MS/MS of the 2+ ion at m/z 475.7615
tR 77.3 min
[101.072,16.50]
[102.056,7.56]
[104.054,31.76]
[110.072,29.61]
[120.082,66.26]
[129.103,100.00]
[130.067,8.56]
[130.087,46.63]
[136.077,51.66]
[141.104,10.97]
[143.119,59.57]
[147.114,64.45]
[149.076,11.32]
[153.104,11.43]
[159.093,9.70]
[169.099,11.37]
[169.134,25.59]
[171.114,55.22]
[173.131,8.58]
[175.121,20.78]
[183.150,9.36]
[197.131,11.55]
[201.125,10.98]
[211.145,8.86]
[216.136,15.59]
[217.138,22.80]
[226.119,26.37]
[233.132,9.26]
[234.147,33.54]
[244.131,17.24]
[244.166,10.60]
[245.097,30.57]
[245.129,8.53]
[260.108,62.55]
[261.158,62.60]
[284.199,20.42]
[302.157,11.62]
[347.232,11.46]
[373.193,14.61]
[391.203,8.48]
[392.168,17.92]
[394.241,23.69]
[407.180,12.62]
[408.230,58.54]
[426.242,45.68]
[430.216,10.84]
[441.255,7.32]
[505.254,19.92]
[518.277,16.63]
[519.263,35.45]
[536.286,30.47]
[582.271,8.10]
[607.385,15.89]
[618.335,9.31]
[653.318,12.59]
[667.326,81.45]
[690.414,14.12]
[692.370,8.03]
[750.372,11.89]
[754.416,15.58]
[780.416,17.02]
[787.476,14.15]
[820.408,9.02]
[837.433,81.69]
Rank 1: LGIMQFNK, probability 99%
Theoretical neutral mass: 949.5055 Da
Precursor mass error: +3.1 ppm
Share of listed intensity explained: 61%
Bond coverage: 7 of 7
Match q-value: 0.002
Measured neutral mass: 949.508 Da
Termini: one end was not made by the enzyme
Order not shown by the fragments: none
Explained peaks:
[101.072,16.50] (Imm-Q)
[102.056,7.56] (unknown)
[104.054,31.76] (Imm-M)
[110.072,29.61] (unknown)
[120.082,66.26] (Imm-F)
[129.103,100.00] (y1-H2O)
[130.067,8.56] (unknown)
[130.087,46.63] (y1-NH3)
[136.077,51.66] (unknown)
[141.104,10.97] (unknown)
[143.119,59.57] (a2)
[147.114,64.45] (y1)
[149.076,11.32] (unknown)
[153.104,11.43] (b2-H2O)
[159.093,9.70] (unknown)
[169.099,11.37] (unknown)
[169.134,25.59] (unknown)
[171.114,55.22] (b2)
[173.131,8.58] (unknown)
[175.121,20.78] (unknown)
[183.150,9.36] (unknown)
[197.131,11.55] (unknown)
[201.125,10.98] (unknown)
[211.145,8.86] (unknown)
[216.136,15.59] (unknown)
[217.138,22.80] (unknown)
[226.119,26.37] (unknown)
[233.132,9.26] (unknown)
[234.147,33.54] (unknown)
[244.131,17.24] (y2-NH3)
[244.166,10.60] (unknown)
[245.097,30.57] (unknown)
[245.129,8.53] (unknown)
[260.108,62.55] (int(MQ))
[261.158,62.60] (y2)
[284.199,20.42] (b3)
[302.157,11.62] (int(GIM))
[347.232,11.46] (unknown)
[373.193,14.61] (int(IMQ))
[391.203,8.48] (y3-NH3)
[392.168,17.92] (unknown)
[394.241,23.69] (unknown)
[407.180,12.62] (int(MQF))
[408.230,58.54] (y3)
[426.242,45.68] (unknown)
[430.216,10.84] (int(GIMQ))
[441.255,7.32] (unknown)
[505.254,19.92] (unknown)
[518.277,16.63] (y4-H2O)
[519.263,35.45] (y4-NH3)
[536.286,30.47] (y4)
[582.271,8.10] (unknown)
[607.385,15.89] (unknown)
[618.335,9.31] (unknown)
[653.318,12.59] (unknown)
[667.326,81.45] (y5)
[690.414,14.12] (unknown)
[692.370,8.03] (unknown)
[750.372,11.89] (unknown)
[754.416,15.58] (unknown)
[780.416,17.02] (y6)
[787.476,14.15] (unknown)
[820.408,9.02] (y7-NH3)
[837.433,81.69] (y7)

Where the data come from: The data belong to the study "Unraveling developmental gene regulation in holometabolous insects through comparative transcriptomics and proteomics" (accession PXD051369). The sample was sourced from Bombyx mori. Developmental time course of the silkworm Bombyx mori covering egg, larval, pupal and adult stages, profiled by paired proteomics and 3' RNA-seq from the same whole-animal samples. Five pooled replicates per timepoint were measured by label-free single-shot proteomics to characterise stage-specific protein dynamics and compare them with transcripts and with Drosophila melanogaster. Experimental condition: material: whole animal; time: egg, freshly laid (white); stage: egg. The proteins had been digested by trypsin. Setup: Orbitrap Exploris 480, HCD.